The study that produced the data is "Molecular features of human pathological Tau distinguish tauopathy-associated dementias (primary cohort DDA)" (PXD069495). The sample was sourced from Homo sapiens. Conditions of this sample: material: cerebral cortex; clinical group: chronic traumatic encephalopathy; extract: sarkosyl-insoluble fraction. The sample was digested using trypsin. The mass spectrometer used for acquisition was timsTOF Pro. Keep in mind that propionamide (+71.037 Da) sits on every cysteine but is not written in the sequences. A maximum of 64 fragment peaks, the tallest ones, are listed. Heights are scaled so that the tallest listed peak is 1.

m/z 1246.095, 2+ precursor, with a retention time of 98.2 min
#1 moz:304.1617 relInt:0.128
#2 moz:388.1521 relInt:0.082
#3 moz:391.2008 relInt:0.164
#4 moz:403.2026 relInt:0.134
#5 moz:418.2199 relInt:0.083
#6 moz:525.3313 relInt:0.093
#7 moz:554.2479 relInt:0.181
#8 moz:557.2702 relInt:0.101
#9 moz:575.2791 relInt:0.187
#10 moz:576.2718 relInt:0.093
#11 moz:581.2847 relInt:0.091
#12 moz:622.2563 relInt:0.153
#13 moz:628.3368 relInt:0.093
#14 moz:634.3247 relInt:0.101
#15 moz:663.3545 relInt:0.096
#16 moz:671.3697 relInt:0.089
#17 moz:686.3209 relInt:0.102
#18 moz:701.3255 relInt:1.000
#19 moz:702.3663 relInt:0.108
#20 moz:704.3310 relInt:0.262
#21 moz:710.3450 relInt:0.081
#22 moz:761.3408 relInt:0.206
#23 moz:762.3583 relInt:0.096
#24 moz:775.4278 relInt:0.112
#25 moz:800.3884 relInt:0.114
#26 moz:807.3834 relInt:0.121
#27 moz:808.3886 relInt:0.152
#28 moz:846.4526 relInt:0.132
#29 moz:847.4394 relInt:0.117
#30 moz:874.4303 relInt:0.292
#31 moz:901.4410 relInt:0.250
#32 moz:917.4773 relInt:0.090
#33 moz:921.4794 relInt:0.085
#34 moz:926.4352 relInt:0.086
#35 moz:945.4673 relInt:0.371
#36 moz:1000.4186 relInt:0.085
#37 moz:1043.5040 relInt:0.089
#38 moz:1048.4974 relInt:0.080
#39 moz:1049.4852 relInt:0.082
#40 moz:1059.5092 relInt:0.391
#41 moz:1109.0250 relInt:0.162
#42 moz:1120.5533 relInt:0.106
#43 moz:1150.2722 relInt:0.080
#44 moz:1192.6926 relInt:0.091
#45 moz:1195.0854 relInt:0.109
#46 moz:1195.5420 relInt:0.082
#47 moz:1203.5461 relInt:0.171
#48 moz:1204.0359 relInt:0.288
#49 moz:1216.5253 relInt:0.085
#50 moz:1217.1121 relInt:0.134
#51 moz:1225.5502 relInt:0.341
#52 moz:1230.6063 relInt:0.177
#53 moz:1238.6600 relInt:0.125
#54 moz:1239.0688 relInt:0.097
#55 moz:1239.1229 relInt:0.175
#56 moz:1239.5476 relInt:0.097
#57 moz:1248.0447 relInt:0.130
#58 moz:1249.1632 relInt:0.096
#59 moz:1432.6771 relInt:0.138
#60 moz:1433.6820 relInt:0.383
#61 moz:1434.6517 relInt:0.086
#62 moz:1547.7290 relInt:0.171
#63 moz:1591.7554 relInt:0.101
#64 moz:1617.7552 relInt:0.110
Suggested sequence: AGFALDEGIANPTDAFTVFYSER
Posterior probability: 0.99
Other candidates: none found
Calculated mass: 2490.1703 Da
Backbone bonds with an ion: 12 of 22
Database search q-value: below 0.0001
Protein: Aminoacylase-1 (ACY1, Q03154)
Taxon: Homo sapiens
Neutral mass: 2490.175 Da
Peak annotations: 304.1617 (y2) | 554.2479 (y4) | 701.3255 (y5) | 800.3884 (y6) | 901.4410 (y7) | 1048.4974 (y8) | 1432.6771 (y12) | 1617.7552 (y14) | 575.2791 (b6) | 704.3310 (b7) | 761.3408 (b8) | 874.4303 (b9) | 945.4673 (b10) | 1059.5092 (b11) | 557.2702 (b6-H2O) | 686.3209 (b7-H2O) | 917.4773 (a10)